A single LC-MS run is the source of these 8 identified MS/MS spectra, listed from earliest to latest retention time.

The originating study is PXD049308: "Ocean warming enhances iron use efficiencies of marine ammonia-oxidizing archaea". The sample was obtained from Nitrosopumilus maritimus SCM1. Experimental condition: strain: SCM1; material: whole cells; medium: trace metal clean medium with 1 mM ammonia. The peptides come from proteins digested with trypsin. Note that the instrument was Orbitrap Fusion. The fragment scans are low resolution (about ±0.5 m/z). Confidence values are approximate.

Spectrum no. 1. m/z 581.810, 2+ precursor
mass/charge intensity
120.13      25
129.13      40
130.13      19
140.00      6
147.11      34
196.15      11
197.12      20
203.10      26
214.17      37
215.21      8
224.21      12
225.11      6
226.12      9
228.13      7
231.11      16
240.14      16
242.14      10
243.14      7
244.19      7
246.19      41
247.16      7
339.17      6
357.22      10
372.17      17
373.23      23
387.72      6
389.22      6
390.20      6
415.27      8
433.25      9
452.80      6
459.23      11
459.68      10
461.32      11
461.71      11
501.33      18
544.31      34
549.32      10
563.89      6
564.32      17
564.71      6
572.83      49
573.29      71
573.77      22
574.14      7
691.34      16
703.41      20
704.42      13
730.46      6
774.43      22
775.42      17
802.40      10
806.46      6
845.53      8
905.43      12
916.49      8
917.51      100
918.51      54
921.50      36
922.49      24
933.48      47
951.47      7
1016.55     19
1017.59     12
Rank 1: QIFASDKPEK
Probability: 0.99
Modified residues: none
Protein match: Isoleucine--tRNA ligase (Nmar_1120, A9A4N8)
Precursor neutral mass: 1161.605 Da
Fragment assignments:
imm F: 120.13
y1-H2O: 129.13
y1: 147.11
a2: 214.17
b2-H2O: 224.21
b2: 242.14
b3-NH3: 372.17
y3: 373.23
y7(2+): 387.72
b3: 389.22
y8(2+): 461.32
y4: 501.33
p-H2O(2+): 573.29
y6: 703.41
y7: 774.43
y8: 921.50
y8 isotope: 922.49
b9: 1016.55

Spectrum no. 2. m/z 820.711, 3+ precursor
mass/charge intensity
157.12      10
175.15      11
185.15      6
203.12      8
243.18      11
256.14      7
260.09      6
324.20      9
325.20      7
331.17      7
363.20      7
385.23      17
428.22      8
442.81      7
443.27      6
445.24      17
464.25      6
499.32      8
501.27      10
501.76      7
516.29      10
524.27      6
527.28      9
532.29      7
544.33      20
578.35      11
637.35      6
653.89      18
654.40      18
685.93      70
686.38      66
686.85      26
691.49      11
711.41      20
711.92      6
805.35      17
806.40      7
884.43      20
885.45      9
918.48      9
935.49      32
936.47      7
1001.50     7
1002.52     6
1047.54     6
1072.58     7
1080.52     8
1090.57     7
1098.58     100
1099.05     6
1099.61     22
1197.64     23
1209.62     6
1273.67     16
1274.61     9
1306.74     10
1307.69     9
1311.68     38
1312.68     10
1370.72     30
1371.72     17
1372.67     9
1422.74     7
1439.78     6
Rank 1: SPAEFSGEITAPPEYPM(+15.99)EHAQR
Probability: 0.95
Modified residues: oxidation on M17
Protein match: Sulfurtransferase (Nmar_0441, A9A5D8)
Precursor neutral mass: 2459.111 Da
Fragment assignments:
a2 or y1-H2O: 157.12
y1: 175.15
b2: 185.15
b3: 256.14
b4: 385.23
y7(2+): 442.81
y8(2+): 524.27
b5: 532.29
y10(2+): 637.35
y11(2+): 685.93
b8: 805.35
b8 isotope: 806.40
y7: 884.43
y7 isotope: 885.45
b9: 918.48
b10-H2O: 1001.50
y8: 1047.54
b11-H2O: 1072.58
b11: 1090.57
y10: 1273.67
y10 isotope: 1274.61
y11: 1370.72
y11 isotope: 1371.72

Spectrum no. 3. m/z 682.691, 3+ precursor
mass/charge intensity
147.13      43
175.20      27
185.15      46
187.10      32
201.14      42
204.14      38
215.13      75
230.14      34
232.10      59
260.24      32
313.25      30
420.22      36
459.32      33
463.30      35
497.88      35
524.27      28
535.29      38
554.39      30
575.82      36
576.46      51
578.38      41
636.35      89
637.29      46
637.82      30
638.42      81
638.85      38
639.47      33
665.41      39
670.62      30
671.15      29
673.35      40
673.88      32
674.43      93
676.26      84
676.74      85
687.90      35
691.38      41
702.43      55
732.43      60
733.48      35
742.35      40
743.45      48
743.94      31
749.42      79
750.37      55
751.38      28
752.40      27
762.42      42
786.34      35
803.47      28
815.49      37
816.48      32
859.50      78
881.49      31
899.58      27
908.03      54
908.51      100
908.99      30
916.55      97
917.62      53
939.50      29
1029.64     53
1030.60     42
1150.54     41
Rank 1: AC(+57.02)SEITQNLLTINEPSKK
Probability: 0.90
Modified residues: carbamidomethylation on C2
Protein match: tRNA carboxymethyluridine synthase (Nmar_0579, A9A262)
Precursor neutral mass: 2045.051 Da
Fragment assignments:
y1: 147.13
a2: 204.14
b2: 232.10
y4: 459.32
p-H2O(3+): 676.74
y6: 702.43
y13(2+): 743.45
y7: 815.49
y16(2+): 908.03
y8: 916.55
y8 isotope: 917.62
y9: 1029.64
y9 isotope: 1030.60

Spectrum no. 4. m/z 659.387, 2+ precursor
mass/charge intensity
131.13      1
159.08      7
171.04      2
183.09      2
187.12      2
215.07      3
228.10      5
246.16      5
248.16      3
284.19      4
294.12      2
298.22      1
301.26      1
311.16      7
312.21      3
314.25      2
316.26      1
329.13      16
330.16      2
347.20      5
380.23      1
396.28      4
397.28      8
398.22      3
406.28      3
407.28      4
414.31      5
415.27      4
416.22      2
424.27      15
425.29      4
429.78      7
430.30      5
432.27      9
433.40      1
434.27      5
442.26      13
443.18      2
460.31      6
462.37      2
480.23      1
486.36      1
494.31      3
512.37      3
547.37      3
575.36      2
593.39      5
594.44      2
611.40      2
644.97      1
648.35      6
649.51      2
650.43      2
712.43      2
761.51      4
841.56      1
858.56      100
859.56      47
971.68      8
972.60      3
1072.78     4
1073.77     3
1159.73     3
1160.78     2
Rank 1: TGSTLPITLSVTK
Probability: 0.98
Modified residues: none
Protein match: Uncharacterized protein (Nmar_1328, A9A2I5)
Precursor neutral mass: 1316.759 Da
Fragment assignments:
a2: 131.13
b2: 159.08
b3-H2O: 228.10
b3: 246.16
y2: 248.16
b4-H2O: 329.13
y8(2+): 429.78
a5: 432.27
y4: 434.27
b5-H2O: 442.26
b5-H2O isotope: 443.18
b5: 460.31
y5: 547.37
y6: 648.35
y6 isotope: 649.51
y7: 761.51
y8: 858.56
y8 isotope: 859.56
y9: 971.68
y9 isotope: 972.60
y10: 1072.78
y10 isotope: 1073.77
y11: 1159.73
y11 isotope: 1160.78

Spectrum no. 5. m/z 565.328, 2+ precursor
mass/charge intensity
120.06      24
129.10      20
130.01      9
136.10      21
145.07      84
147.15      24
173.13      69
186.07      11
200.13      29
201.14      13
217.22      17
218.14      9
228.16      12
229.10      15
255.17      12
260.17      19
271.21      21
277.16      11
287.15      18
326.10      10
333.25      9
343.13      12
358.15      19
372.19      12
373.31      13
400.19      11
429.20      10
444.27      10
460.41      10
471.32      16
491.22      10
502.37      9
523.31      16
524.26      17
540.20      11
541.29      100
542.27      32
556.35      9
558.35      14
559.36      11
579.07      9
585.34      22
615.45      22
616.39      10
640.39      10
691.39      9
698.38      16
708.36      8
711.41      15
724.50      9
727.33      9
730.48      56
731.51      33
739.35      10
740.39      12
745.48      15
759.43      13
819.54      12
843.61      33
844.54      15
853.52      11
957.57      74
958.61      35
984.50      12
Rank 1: TANIDLEIIK
Probability: 0.99
Modified residues: none
Protein match: Metal dependent phosphohydrolase (Nmar_0735, A9A4E2)
Precursor neutral mass: 1128.641 Da
Fragment assignments:
y1-H2O: 129.10
a2: 145.07
y1: 147.15
b2: 173.13
y2: 260.17
b3: 287.15
a4: 372.19
y3: 373.31
b4: 400.19
y4: 502.37
p-H2O(2+): 556.35
y5: 615.45
y5 isotope: 616.39
y6: 730.48
y6 isotope: 731.51
b7-H2O: 739.35
b7-NH3: 740.39
y7: 843.61
y7 isotope: 844.54
y8: 957.57
y8 isotope: 958.61

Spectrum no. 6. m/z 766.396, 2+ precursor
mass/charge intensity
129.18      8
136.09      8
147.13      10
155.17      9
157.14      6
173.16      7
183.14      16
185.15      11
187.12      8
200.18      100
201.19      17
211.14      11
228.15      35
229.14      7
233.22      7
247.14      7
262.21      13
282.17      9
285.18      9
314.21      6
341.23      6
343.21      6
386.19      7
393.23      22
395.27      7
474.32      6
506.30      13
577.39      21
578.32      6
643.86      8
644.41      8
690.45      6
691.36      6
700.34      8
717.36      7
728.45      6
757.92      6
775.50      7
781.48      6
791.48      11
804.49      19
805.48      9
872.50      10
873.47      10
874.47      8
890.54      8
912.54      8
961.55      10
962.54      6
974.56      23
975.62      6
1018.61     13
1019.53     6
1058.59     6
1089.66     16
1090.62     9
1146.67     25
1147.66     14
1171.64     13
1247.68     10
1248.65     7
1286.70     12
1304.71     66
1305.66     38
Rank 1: NIGTGDGINIAIMDK
Probability: 0.99
Modified residues: none
Protein match: Proteasome subunit beta 2 (psmB2, A9A2U7)
Precursor neutral mass: 1530.777 Da
Fragment assignments:
y1-H2O: 129.18
y1: 147.13
a2: 200.18
b2-NH3: 211.14
b2: 228.15
y2: 262.21
b3: 285.18
b4: 386.19
y3: 393.23
y4: 506.30
y5: 577.39
y5 isotope: 578.32
y13-H2O(2+): 643.86
y6: 690.45
b8: 728.45
y7: 804.49
y7 isotope: 805.48
y9: 974.56
y9 isotope: 975.62
y10: 1089.66
y10 isotope: 1090.62
y11: 1146.67
y11 isotope: 1147.66
y12: 1247.68
y12 isotope: 1248.65
y13-H2O: 1286.70
y13: 1304.71
y13 isotope: 1305.66

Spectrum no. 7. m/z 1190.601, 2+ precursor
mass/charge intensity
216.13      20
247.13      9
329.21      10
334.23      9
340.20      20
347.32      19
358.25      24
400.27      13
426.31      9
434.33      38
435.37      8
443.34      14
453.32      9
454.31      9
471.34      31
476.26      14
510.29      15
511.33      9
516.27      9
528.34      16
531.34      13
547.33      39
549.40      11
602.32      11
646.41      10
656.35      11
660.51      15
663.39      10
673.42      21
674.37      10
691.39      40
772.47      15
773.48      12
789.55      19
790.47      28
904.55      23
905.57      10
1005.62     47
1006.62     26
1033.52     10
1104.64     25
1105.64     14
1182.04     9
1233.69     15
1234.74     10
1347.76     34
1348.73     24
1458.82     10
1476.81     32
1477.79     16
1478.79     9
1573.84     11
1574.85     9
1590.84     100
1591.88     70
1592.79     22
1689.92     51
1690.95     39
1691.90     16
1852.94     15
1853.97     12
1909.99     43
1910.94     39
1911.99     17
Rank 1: AASQLGYVNENEVTDEILSSIK
Probability: 0.99
Modified residues: none
Protein match: Delta-aminolevulinic acid dehydratase (Nmar_0509, A9A1Z2)
Precursor neutral mass: 2379.187 Da
Fragment assignments:
y3-H2O: 329.21
b4-H2O: 340.20
y3: 347.32
b4: 358.25
y4: 434.33
y4 isotope: 435.37
a5: 443.34
b5-H2O: 453.32
b5: 471.34
b6-H2O: 510.29
b6: 528.34
y5: 547.33
y6: 660.51
a7: 663.39
b7-H2O: 673.42
b7: 691.39
b8-H2O or y7-NH3: 772.47
y7: 789.55
b8: 790.47
b9 or y8: 904.55
y9: 1005.62
y9 isotope: 1006.62
b10: 1033.52
y10: 1104.64
y10 isotope: 1105.64
y11: 1233.69
y11 isotope: 1234.74
y12: 1347.76
y12 isotope: 1348.73
y13-H2O or b14-H2O: 1458.82
y13: 1476.81
y13 isotope: 1477.79
y14-NH3 or b15-H2O: 1573.84
y14: 1590.84
y15: 1689.92
y15 isotope: 1690.95
y16: 1852.94
y16 isotope: 1853.97
y17: 1909.99
y17 isotope: 1910.94

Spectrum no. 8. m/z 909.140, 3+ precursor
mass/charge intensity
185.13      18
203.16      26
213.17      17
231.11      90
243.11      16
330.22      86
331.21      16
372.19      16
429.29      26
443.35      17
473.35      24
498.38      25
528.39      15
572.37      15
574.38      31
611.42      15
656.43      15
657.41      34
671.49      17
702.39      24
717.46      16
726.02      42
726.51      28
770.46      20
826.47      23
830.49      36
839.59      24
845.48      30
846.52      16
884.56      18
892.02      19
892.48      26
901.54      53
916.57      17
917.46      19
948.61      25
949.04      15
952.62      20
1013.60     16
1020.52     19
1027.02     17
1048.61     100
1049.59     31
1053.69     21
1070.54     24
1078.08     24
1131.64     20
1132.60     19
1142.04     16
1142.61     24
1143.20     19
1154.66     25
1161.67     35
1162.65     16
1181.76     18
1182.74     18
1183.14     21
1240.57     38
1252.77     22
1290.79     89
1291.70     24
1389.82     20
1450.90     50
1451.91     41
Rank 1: TEVLEEELMSNPTAQTLEVIHTLK
Probability: 0.99
Modified residues: none
Protein match: Magnesium transport protein CorA (corA, A9A3H0)
Precursor neutral mass: 2724.398 Da
Fragment assignments:
a2: 203.16
b2-H2O: 213.17
b2: 231.11
b3: 330.22
b4: 443.35
y4: 498.38
b5: 572.37
y5: 611.42
y13(2+): 726.02
y15(2+): 826.47
b7: 830.49
y7: 839.59
y16(2+): 892.02
y17(2+): 948.61
y8: 952.62
y9: 1053.69
y20(2+): 1142.04
b10: 1161.67
b10 isotope: 1162.65
y10: 1181.76
b21(2+): 1183.14
y11: 1252.77
y13: 1450.90
y13 isotope: 1451.91